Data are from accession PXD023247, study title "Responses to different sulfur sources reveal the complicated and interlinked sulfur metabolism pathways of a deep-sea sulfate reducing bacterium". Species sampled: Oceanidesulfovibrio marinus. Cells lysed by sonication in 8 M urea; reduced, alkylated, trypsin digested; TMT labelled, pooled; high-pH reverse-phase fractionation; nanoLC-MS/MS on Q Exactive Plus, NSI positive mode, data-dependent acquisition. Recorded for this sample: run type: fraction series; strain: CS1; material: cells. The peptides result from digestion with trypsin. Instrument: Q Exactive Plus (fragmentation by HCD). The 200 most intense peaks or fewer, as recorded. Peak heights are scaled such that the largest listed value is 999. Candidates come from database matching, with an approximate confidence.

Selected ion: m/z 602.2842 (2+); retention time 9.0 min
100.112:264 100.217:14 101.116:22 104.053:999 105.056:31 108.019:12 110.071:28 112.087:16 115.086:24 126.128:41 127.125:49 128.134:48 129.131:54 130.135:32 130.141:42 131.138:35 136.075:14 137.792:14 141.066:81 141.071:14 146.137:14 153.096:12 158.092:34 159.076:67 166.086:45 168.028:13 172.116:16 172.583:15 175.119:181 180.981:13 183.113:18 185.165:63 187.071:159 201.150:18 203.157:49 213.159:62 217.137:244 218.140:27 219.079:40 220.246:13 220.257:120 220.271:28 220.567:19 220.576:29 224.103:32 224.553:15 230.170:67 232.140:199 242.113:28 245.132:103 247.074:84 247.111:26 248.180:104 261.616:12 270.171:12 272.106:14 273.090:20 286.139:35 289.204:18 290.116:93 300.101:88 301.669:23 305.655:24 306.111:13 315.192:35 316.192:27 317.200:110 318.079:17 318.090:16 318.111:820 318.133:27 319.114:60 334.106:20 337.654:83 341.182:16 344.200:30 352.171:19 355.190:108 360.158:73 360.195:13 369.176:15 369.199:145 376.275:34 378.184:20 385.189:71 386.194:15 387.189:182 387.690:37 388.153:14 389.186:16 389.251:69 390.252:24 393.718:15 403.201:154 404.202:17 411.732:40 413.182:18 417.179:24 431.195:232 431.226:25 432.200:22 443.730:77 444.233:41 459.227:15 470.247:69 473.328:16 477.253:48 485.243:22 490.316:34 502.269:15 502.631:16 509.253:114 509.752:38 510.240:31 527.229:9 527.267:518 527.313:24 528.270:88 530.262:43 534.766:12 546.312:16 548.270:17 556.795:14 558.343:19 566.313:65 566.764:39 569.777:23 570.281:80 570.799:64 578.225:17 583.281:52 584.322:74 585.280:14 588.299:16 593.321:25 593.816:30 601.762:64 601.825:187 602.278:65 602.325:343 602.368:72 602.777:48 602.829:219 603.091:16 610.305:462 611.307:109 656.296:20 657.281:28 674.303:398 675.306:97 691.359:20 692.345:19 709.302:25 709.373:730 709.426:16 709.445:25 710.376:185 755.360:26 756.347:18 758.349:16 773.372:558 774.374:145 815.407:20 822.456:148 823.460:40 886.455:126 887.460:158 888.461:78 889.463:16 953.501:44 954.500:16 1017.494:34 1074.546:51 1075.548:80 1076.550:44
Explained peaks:
ion	m/z
imm. M	104.05
imm. M 13C	105.06
imm. H	110.07
imm. R-NH3	112.09
tag reporter	126.13
tag reporter	127.13
tag reporter	128.13
tag reporter	129.13
tag reporter	130.14
tag reporter	130.14
tag reporter	131.14
y1-NH3	158.09
a2	159.08
y1	175.12
IV-CO internal	185.17
b2	187.07
IV internal	213.16
MI-CO internal	217.14
MI-CO internal 13C	218.14
DM-CO internal	219.08
y2	232.14
MI internal	245.13
DM internal	247.07
VM[Oxidation] internal	247.11
a3	290.12
b3-H2O	300.10
y6-CH4SO++	305.66
M[Oxidation]GT internal	306.11
b3	318.11
b3 13C	319.11
y6++	337.65
MIV internal	344.20
y3-NH3	352.17
y7-CH4SO++	355.19
DMI internal	360.16
IVM[Oxidation] internal	360.20
y3	369.20
y7-H2O++	378.18
y7++	387.19
y7++ 13C	387.69
a4	403.20
a4 13C	404.20
y8-CH4SO++	411.73
b4-H2O	413.18
b4	431.20
b4 13C	432.20
y8++	443.73
y8++ 13C	444.23
DMIV internal	459.23
y4	470.25
y9-CH4SO++	477.25
a5	502.27
y9++	509.25
y9++ 13C	509.75
y5-NH3	510.24
y5	527.27
y5 13C	528.27
b5	530.26
y10-CH4SO++	534.77
y10++	566.76
precursor-CH4SO++	570.28
y6-CH4SO	610.31
y6-CH4SO 13C	611.31
y6-H2O	656.30
y6-NH3	657.28
y6	674.30
y6 13C	675.31
y7-CH4SO	709.37
y7-CH4SO 13C	710.38
y7-H2O	755.36
y7-NH3	756.35
y7	773.37
y7 13C	774.37
y8-CH4SO	822.46
y8-CH4SO 13C	823.46
y8	886.46
y9-CH4SO	953.50
y9-CH4SO 13C	954.50
y9	1017.49
Sequences that fit: {"ADMIVM[Oxidation]GTHGR": 0.99}
Bond coverage: 10 of 10
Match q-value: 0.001
Protein match: Universal stress protein (DQK91_14600, A0A6P1ZEU8)
Location: 107-117
Residues the ladder does not order: none